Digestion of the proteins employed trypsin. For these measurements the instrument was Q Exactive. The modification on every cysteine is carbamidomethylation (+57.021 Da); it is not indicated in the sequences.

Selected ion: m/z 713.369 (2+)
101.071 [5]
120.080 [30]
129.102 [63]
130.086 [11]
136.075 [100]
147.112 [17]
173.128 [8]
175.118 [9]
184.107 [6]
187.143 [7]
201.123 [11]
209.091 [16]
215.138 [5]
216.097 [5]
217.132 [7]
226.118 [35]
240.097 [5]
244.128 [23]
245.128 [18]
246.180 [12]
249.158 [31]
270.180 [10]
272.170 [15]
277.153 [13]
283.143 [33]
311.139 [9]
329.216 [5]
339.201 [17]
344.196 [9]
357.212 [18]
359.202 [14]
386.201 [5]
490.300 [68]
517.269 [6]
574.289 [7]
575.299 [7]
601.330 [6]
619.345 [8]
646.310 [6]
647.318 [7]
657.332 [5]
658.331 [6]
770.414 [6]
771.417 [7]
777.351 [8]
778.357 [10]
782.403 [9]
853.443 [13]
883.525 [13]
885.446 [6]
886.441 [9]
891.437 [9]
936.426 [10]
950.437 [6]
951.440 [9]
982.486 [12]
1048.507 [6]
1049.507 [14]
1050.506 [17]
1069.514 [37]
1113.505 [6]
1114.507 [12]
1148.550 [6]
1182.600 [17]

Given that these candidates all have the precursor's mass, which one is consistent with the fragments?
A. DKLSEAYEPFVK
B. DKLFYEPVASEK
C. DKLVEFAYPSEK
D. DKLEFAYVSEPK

(A)
Tally of matched b and y ions: 12 for A, 5 for B, 5 for C and 5 for D.

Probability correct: 99%
Explained peaks: immonium Y at 136.075, y4 at 490.300, y1-H2O at 129.102, y9 at 1069.514, b2-H2O at 226.118, immonium F at 120.080, b2 at 244.128, b3 at 357.212, internal PF at 245.128, y10 at 1182.600, b3-H2O at 339.201, y1 at 147.112, y7 at 853.443, y2 at 246.180, y8 at 982.486, y1-NH3 at 130.086, internal LS at 201.123, b8 at 936.426, y6 at 782.403, internal PFV at 344.196, internal LS-CO at 173.128, y5 at 619.345, internal PF-CO at 217.132, y5-H2O at 601.330, a3 at 329.216